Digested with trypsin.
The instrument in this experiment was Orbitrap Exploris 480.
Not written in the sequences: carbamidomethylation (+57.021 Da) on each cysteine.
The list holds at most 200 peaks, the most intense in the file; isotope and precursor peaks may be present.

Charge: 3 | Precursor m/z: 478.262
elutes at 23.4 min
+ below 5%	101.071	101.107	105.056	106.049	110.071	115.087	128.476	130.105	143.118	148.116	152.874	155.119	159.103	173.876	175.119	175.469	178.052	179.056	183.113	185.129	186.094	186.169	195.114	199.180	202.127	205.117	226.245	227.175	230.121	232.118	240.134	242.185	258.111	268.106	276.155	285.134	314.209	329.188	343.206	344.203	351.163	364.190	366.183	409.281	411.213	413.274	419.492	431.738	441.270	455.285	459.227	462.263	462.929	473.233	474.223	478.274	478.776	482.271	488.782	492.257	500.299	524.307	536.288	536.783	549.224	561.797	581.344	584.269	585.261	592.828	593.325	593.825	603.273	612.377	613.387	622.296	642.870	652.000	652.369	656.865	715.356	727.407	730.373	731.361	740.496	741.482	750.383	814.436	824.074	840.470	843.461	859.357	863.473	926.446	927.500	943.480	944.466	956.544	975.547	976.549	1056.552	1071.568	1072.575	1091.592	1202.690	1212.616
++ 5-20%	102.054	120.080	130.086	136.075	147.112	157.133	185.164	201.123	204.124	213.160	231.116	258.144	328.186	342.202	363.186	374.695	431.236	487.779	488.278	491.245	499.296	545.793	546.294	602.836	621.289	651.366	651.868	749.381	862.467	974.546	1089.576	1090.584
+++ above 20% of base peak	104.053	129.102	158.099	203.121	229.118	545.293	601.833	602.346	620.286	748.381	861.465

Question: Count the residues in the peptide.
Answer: Peptide length = 12 residues.

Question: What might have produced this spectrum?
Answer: MVLDLLKEQSEK [high]

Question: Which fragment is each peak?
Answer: 203.121 [a2]; 104.053 [imm(M)]; 129.102 [y1-H2O]; 748.381 [y6]; 601.833 [y10++]; 861.465 [y7]; 229.118 [internal LD]; 620.286 [y5]; 545.293 [y9++]; 147.112 [y1]; 201.123 [internal LD-CO]; 1089.576 [y9]; 231.116 [b2]; 342.202 [internal LDL]; 487.779 [y8++]; 185.164 [internal VL-CO]; 749.381 [y6 M+1]; 328.186 [internal VLD]; 545.793 [y9++ M+1]; 974.546 [y8]; 651.366 [y11++]; 130.086 [y1-NH3]; 862.467 [y7 M+1]; 1090.584 [y9 M+1]; 204.124 [a2 M+1]; 431.236 [y7++]; 621.289 [y5 M+1]; 651.868 [y11++ M+1]; 491.245 [y4]; 363.186 [y3]; 488.278 [y8++ M+1]; 213.160 [internal VL]; 374.695 [y6++]; 546.294 [y9++ M+2]; 258.144 [y2-H2O]; 102.054 [imm(E)]; 199.180 [internal LL-CO]; 473.233 [y4-H2O]; 975.547 [y8 M+1]; 474.223 [y4-NH3]; 343.206 [internal LDL M+1]; 730.373 [y6-H2O]; 441.270 [internal VLDL]; 592.828 [y10-H2O++]; 731.361 [y6-NH3]; 276.155 [y2]; 652.369 [y11++ M+2]; 105.056 [imm(M) M+1]; 1072.575 [y9-H2O M+1]; 488.782 [y8++ M+2]; 329.188 [internal VLD M+1]; 227.175 [internal LL]; 593.325 [y10-H2O++ M+1]; 1071.568 [y9-H2O]; 750.383 [y6 M+2]; 536.783 [y9-NH3++]; 232.118 [b2 M+1]; 130.105 [y1-H2O M+1]; 242.185 [internal LK]; 536.288 [y9-H2O++]; 202.127 [internal LD-CO M+1]; 1091.592 [y9 M+2]; 863.473 [y7 M+2]; 230.121 [internal LD M+1]; 843.461 [y7-H2O]; 366.183 [y6-NH3++]; 186.169 [internal VL-CO M+1]; 459.227 [b4]; 431.738 [y7++ M+1]; 455.285 [internal LDLL]; 101.071 [imm(Q)]; 976.549 [y8 M+2]; 101.107 [imm(K)]; 364.190 [y3 M+1]; 622.296 [y5 M+2]; 956.544 [y8-H2O]; 593.825 [y10-H2O++ M+2]; 344.203 [b3]; 148.116 [y1 M+1]

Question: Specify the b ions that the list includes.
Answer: b2, b3 and b4.